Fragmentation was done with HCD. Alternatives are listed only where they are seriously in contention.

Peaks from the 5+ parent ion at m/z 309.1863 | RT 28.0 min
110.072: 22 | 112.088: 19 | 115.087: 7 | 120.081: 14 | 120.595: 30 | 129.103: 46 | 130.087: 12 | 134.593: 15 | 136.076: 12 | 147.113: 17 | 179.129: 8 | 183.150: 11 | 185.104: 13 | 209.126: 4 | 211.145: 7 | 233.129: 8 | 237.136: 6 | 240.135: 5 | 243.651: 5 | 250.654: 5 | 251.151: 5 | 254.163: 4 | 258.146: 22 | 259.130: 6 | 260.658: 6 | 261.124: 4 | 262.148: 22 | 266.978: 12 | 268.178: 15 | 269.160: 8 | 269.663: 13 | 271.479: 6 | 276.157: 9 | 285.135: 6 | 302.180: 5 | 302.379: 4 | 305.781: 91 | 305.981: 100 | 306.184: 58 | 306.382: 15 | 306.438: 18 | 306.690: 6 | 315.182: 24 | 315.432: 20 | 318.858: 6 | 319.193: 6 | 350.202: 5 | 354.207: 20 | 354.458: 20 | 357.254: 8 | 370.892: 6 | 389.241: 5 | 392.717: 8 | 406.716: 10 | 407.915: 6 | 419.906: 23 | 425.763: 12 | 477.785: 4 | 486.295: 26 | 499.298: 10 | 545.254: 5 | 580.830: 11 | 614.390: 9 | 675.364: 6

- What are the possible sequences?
    KRPYFHVKPLEK [0.99]

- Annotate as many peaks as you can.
  147.113 [y1], 276.157 [y2], 389.241 [y3], 486.295 [y4], 243.651 [y4 2+], 614.390 [y5], 425.763 [y7 2+], 499.298 [y8 2+], 580.830 [y9 2+], 419.906 [y10 3+], 129.103 [y1-H2O], 130.087 [y1-NH3], 258.146 [y2-H2O], 259.130 [y2-NH3], 268.178 [b2-NH3], 134.593 [b2-NH3 2+], 675.364 [b5-NH3], 406.716 [b6-NH3 2+], 305.781 [precursor-NH3 5+], 545.254 [PYFH internal], 110.072 [imm(H)], 112.088 [imm(R-NH3)], 120.081 [imm(F)], 136.076 [imm(Y)], 305.981 [precursor-NH3 5+ iso1], 306.184 [precursor-NH3 5+ iso2], 306.382 [precursor-NH3 5+ iso3]

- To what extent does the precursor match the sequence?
  Error in ppm: +4.7 (calculated m/z 309.1848).